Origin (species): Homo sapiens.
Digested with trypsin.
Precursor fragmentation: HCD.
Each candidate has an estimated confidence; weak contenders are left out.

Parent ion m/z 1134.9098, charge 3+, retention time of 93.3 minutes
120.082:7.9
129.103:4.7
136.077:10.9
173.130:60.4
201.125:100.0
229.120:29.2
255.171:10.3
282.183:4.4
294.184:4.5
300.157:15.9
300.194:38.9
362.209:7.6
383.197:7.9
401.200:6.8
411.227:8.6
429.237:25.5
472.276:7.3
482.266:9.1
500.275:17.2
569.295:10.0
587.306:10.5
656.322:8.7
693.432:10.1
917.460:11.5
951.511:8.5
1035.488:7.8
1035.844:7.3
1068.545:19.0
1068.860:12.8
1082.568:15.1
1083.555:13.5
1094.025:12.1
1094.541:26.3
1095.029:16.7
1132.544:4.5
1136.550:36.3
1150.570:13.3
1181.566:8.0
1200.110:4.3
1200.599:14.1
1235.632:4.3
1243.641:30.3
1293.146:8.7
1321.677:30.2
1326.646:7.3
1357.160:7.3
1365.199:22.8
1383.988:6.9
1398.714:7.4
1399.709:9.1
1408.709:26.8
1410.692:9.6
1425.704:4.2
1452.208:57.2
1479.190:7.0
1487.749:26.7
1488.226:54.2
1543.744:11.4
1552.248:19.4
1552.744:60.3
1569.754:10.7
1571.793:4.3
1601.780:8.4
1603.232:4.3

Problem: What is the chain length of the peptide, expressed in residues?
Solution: 32 residues.

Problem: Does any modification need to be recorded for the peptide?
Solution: Yes, it is modified: carbamidomethylation on C16.

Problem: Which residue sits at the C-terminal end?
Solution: Lysine (K)

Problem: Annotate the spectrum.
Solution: 294.184 [y2], 693.432 [y6], 951.511 [y8], 1082.568 [y9], 1569.754 [y14], 1094.025 [y19++], 1150.570 [y20++], 1200.110 [y21++], 1243.641 [y22++], 1293.146 [y23++], 1321.677 [y24++], 1365.199 [y25++], 1408.709 [y26++], 1452.208 [y27++], 1487.749 [y28++], 1552.248 [y29++], 1601.780 [y30++], 201.125 [b2], 300.194 [b3], 429.237 [b4], 500.275 [b5], 587.306 [b6], 917.460 [b10], 129.103 [y1-H2O], 1552.744 [y14-NH3], 1399.709 [y26-H2O++], 1479.190 [y28-NH3++], 1543.744 [y29-NH3++], 282.183 [b3-H2O], 411.227 [b4-H2O], 482.266 [b5-H2O], 569.295 [b6-H2O], 656.322 [b7-H2O], 173.130 [a2], 472.276 [a5], 229.120 [int VE], 300.157 [int VEA], 120.082 [immonium F]

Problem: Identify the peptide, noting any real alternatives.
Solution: SLVEASSSGVSVLSLC[Carbamidomethyl]EKGDAMIMEETGKIFK (prob. 99%)

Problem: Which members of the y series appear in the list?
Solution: y2, y6, y8, y9, y14, y19, y20, y21, y22, y23, y24, y25, y26, y27, y28, y29 and y30.

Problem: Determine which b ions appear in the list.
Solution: b2, b3, b4, b5, b6 and b10.